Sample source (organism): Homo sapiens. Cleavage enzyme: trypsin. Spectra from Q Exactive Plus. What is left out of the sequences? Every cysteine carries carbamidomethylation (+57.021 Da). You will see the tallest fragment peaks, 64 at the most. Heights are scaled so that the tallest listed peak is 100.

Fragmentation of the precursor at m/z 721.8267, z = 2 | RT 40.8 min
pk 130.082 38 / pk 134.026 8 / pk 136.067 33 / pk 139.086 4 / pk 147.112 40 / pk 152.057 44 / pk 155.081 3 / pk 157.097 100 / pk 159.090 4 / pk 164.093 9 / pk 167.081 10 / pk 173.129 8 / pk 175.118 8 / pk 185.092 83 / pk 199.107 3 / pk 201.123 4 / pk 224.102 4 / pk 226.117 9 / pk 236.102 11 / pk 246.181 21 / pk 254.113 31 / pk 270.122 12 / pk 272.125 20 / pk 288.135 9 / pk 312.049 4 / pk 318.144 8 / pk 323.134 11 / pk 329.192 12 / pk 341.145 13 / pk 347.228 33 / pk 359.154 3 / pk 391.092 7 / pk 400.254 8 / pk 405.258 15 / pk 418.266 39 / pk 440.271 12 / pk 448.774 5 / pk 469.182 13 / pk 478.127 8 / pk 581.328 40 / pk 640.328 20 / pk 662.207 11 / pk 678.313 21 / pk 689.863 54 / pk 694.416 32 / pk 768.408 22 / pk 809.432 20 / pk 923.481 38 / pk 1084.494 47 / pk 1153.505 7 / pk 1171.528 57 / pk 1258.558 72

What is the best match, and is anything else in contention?
* SPSSCN(deam)DLYATVK, confident

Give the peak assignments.
147.11 [y_1], 157.10 [a_2], 167.08 [b_2-H2O], 173.13 [int(TV-CO)], 185.09 [b_2], 201.12 [int(TV)], 246.18 [y_2], 254.11 [b_3-H2O], 272.13 [b_3], 341.15 [b_4-H2O], 347.23 [y_3], 359.15 [b_4], 391.09 [int(CN(deam)D)], 400.25 [y_4-H2O], 418.27 [y_4], 581.33 [y_5], 662.21 [int(PSSCN(deam)D)], 678.31 [y_12(2+)], 694.42 [y_6], 809.43 [y_7], 1084.49 [y_9], 1171.53 [y_10], 1258.56 [y_11]

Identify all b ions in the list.
b2, b3 and b4.

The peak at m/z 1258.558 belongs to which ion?
The signal at m/z 1258.558 is annotated y_11: the last 11 residues (SSCNDLYATVK), charge 1+.